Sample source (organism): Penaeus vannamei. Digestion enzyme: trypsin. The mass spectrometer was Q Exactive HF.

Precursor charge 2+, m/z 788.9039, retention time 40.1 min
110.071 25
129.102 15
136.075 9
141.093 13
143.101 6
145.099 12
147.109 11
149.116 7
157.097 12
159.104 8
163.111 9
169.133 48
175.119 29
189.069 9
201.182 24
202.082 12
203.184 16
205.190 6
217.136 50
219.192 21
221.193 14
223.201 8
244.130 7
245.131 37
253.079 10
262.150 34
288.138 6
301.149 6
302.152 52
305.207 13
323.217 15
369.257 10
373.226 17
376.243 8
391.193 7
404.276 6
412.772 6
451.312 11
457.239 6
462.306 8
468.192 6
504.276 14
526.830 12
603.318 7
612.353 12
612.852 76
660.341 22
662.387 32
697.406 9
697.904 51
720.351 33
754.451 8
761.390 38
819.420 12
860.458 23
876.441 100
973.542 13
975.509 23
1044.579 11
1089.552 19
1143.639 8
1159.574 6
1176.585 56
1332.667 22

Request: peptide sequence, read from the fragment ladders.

Precursor m/z 788.9039 at 2+ works out to 1575.793 Da neutral mass.

y ions, from the C-terminus, starting at water plus a proton (19.018):
y1 175.119: +156.101 = R
y2 262.150: +87.031 = S
y3 391.193: +129.043 = E
y4 504.276: +113.083 = L/I
y6 720.351: +216.075 = possibly D + T, or E + S (order not shown)
y7 819.420: +99.069 = V
y8 876.441: +57.021 = G
y9 975.509: +99.068 = V
y10 1089.552: +114.043 = N
y11 1176.585: +87.033 = S
y ion 1332.667: +156.082 = possibly R, or G + V (order not shown)
Subtracting the last y ion from MH+: 244.13 = possibly F + P, or L/I + M (order not shown)

Here is the b series, read from the N-terminus and starting from a proton (1.007):
b2 245.131: +244.124 = possibly F + P, or L/I + M (order not shown)
b3 302.152: +57.021 = G

Across the two ladders, b 302.152 to the complement of y 1176.585: 99.07 = V

Together the steps give {244.124}GVSNVGV{216.075}LESR, with each open stretch written as its mass. L = Leu or Ile.

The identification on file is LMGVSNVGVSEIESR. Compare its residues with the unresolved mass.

LM weighs 244.125, for the gap of 244.124.
SE weighs 216.075, for the gap of 216.075.
Whole peptide: calculated 1575.793 Da, measured 1575.793.

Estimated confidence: 99%
Identified fragments:
- y1, 175.119
- y2, 262.150
- y3, 391.193
- y4, 504.276
- y6, 720.351
- y7, 819.420
- y8, 876.441
- y9, 975.509
- y10, 1089.552
- y11, 1176.585
- y13, 1332.667
- b2, 245.131
- b3, 302.152
- a2, 217.136
- internal GVS, 244.130
- internal MGV, 288.138
- internal VSN, 301.149